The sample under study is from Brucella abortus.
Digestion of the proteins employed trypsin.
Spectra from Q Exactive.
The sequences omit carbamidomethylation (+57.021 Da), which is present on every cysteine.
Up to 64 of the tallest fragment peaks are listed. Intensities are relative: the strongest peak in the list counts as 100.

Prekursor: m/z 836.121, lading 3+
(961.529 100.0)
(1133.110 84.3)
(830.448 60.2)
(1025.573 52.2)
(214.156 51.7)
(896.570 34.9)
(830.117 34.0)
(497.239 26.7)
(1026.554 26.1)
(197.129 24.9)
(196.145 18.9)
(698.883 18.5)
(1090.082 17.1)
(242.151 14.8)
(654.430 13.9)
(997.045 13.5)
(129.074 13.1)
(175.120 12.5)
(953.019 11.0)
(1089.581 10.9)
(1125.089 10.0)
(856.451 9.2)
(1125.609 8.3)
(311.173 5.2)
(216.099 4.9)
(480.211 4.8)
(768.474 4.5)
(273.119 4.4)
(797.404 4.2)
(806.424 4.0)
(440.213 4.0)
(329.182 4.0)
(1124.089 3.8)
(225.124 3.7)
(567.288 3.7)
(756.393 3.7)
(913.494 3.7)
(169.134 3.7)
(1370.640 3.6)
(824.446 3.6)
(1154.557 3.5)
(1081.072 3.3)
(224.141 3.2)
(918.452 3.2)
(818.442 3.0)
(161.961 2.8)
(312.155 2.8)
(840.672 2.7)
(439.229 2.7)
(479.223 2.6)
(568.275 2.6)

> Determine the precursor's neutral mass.
Taking the proton mass 1.00728 off the m/z and then multiplying by 3 gives 2505.341 Da.

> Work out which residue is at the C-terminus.
Arginine [R].

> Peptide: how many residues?
23 residues in total.

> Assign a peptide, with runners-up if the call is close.
QISQGAPITVDRDNDKNPVVALR (99%)

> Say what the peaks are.
y17++ 961.529, y21++ 1133.110, prec-NH3+++ 830.448, y19++ 1025.573, a2 214.156, y8 896.570, prec-H2O+++ 830.117, b5-NH3 497.239, int(PV) 197.129, y12++ 698.883, y20++ 13C 1090.082, b2 242.151, y6 654.430, y18++ 997.045, y1 175.120, y17-NH3++ 953.019, y20++ 1089.581, y15++ 856.451, b3-H2O 311.173, int(SQ) 216.099, y7 768.474, int(SQG) 273.119, b4-NH3 440.213, b3 329.182, y21-H2O++ 1124.089, b2-NH3 225.124, b6-H2O 567.288, y13++ 756.393, int(PV-CO) 169.134, y20-NH3++ 1081.072, b2-H2O 224.141, b17-NH3++ 918.452, b3-NH3 312.155, b4-H2O 439.229, b6-NH3 568.275

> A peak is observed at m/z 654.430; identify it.
Ion: y6. m/z: 654.430. Corresponds to the last 6 residues (PVVALR), charge 1+.

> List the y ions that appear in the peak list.
y1, y6, y7, y8, y12, y13, y15, y17, y18, y19, y20 and y21.

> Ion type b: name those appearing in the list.
b2 and b3.